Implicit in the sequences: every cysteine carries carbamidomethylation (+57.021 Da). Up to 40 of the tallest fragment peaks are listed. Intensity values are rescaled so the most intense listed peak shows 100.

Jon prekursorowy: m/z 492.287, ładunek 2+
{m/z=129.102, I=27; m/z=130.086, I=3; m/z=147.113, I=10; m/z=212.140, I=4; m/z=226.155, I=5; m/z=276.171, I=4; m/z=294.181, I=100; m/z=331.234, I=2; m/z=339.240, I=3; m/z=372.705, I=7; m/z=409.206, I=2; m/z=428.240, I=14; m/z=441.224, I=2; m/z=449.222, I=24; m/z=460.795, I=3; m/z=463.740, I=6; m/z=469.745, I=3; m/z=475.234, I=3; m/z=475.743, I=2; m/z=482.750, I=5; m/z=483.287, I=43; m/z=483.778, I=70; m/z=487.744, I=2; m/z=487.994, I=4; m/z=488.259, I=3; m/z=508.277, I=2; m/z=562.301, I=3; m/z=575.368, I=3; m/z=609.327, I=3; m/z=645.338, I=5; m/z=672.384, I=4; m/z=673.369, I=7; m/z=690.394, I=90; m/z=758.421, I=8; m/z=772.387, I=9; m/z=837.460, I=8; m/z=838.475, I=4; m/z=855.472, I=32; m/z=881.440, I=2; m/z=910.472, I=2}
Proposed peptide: KPLHVDFK
Match confidence: 99%
Modified residues: none
Formula: C47H74N12O11
Bond coverage: 7 of 7
Neutral mass: 982.559 Da
Order taken from the database: none
Explained peaks: 147.113: y1, 294.181: y2, 409.206: y3, 508.277: y4, 645.338: y5, 758.421: y6, 855.472: y7, 428.240: y7++, 226.155: b2, 339.240: b3, 575.368: b5, 690.394: b6, 837.460: b7, 129.102: y1-H2O, 130.086: y1-NH3, 276.171: y2-H2O, 672.384: b6-H2O, 673.369: b6-NH3, 483.287: precursor-H2O++, 483.778: precursor-NH3++, 562.301: PLHVD internal

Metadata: Recorded for this sample: run type: standard. Fragmentation mode: HCD. These are synthetic peptides, not a digest.